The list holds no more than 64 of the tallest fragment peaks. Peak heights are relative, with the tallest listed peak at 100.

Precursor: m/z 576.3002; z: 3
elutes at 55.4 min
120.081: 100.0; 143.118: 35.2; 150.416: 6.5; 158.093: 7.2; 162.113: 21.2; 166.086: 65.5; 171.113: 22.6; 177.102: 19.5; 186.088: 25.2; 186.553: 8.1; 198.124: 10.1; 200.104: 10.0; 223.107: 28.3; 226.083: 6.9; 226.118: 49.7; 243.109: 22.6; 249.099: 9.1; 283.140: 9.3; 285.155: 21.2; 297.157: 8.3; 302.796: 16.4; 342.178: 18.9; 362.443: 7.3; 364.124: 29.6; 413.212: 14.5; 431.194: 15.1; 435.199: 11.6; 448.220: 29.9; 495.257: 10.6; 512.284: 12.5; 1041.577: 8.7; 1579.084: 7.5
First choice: AVNAGVLGNANQVAPQGF
Match confidence: 0.90
Mass error: -0.6 ppm
Explained intensity: 76%
Cleavage: one end was not made by the enzyme
Identified fragments: {"y1": 166.086, "y2": 223.107, "y4": 448.220, "b2": 171.113, "b3": 285.155, "b5": 413.212, "b6": 512.284, "y4-NH3": 431.194, "b6-NH3": 495.257, "a2": 143.118, "internal-NA-CO": 158.093, "internal-NA": 186.088, "internal-PQ-CO": 198.124, "internal-PQ": 226.118, "internal-NQ": 243.109, "internal-PQG": 283.140, "internal-APQ": 297.157, "internal-NQV": 342.178, "immonium F": 120.081}

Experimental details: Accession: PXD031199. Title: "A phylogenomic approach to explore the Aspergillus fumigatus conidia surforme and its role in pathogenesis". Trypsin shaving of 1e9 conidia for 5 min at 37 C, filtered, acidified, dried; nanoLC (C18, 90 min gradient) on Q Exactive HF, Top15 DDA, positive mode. The sample: material: conidial surface peptides (trypsin shaving); medium: potato dextrose agar. Cleavage enzyme: trypsin. Acquired on Q Exactive HF.